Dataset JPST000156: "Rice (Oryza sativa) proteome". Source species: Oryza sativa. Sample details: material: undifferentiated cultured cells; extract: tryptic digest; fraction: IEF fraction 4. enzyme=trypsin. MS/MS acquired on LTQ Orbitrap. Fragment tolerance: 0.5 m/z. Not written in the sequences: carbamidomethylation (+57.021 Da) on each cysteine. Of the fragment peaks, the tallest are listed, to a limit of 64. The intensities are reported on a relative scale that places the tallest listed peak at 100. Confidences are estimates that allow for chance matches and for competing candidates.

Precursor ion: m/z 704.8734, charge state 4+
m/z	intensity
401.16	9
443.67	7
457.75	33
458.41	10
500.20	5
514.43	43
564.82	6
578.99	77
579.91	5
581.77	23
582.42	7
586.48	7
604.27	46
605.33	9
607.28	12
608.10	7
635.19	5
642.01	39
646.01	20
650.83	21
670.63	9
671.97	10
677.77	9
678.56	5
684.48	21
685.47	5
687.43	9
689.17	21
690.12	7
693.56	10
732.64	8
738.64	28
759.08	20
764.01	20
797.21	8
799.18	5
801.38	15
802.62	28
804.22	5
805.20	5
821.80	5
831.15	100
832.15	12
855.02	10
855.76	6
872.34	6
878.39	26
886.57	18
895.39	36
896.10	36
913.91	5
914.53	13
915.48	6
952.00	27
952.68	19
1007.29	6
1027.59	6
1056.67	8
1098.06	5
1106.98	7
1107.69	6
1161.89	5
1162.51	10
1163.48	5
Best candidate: ALNEHHVLLEGSLLKPNM(ox)VTPGSESK
P(correct): 0.98
Theoretical neutral mass: 2815.4538 Da
Explained intensity: 68%
Backbone bonds with an ion: 13 of 25
Neutral mass: 2815.464 Da
Order not fixed by the main ion series: A1-L2, N3-E4, H5-V7, P16-M18, P21-K26
Annotated peaks: 604.27 (y6); 1162.51 (y11); 581.77 (y11^2+); 646.01 (y12^2+); 759.08 (y14^2+); 802.62 (y15^2+); 831.15 (y16^2+); 895.39 (y17^2+); 952.00 (y18^2+); 797.21 (y22^3+); 878.39 (y24^3+); 801.38 (b7); 401.16 (b7^2+); 914.53 (b8); 457.75 (b8^2+); 1027.59 (b9); 514.43 (b9^2+); 578.99 (b10^2+); 607.28 (b11^2+); 650.83 (b12^2+); 764.01 (b14^2+); 1007.29 (b18^2+); 671.97 (b18^3+); 1056.67 (b19^2+); 1106.98 (b20^2+); 738.64 (b20^3+); 693.56 (y13-H2O^2+); 886.57 (y17-H2O^2+ or a8); 605.33 (y6 isotope); 915.48 (b8 isotope); 1163.48 (y11 isotope)